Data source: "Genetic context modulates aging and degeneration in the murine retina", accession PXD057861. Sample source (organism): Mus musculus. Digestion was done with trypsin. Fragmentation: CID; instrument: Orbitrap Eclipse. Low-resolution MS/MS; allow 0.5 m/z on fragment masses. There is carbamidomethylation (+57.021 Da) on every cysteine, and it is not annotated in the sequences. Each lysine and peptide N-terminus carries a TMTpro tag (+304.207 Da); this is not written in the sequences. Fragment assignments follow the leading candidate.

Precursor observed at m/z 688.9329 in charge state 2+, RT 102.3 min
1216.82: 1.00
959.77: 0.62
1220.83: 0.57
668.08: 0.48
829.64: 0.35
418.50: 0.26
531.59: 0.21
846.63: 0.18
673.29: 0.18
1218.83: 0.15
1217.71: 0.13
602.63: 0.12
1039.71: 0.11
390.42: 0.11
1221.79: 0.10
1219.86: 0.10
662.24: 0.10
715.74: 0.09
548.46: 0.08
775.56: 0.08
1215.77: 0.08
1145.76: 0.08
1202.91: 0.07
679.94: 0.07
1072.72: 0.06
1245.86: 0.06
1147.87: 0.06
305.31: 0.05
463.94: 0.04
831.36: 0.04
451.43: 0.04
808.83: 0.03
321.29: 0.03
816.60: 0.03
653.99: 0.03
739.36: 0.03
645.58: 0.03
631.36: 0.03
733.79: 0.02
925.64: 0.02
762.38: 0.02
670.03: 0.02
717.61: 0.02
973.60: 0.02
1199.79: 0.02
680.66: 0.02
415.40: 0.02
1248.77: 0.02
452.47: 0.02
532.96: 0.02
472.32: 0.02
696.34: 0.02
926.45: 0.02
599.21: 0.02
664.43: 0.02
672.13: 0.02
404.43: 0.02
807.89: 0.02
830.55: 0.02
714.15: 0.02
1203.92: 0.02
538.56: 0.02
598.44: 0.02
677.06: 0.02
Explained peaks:
- 451.43: y3+
- 548.46: y4+
- 662.24: y5+
- 775.56: y6+
- 846.63: y7+
- 959.77: y8+
- 418.50: b1+
- 531.59: b2+
- 602.63: b3+
- 715.74: b4+
- 829.64: b5+
- 1039.71: b7+
- 1202.91: b8+
- 321.29: y2-NH3+
- 645.58: y5-NH3+
- 390.42: a1+
- 830.55: b5+ 13C
- 1203.92: b8+ 13C
Peptide call: IIALNPLYR (very high, 99%)
Modifications: only the fixed ones | Chemical formula: C59[13C]7H110N14[15N]2O15 | Matched intensity: 39% | Protein: Lon protease homolog, mitochondrial (Lonp1, Q8CGK3) | Protein positions: 292-300 | Organism: Mus musculus | Measured neutral mass: 1375.851 Da | Cleavage: one end was not made by the enzyme | Order not fixed by the main ion series: none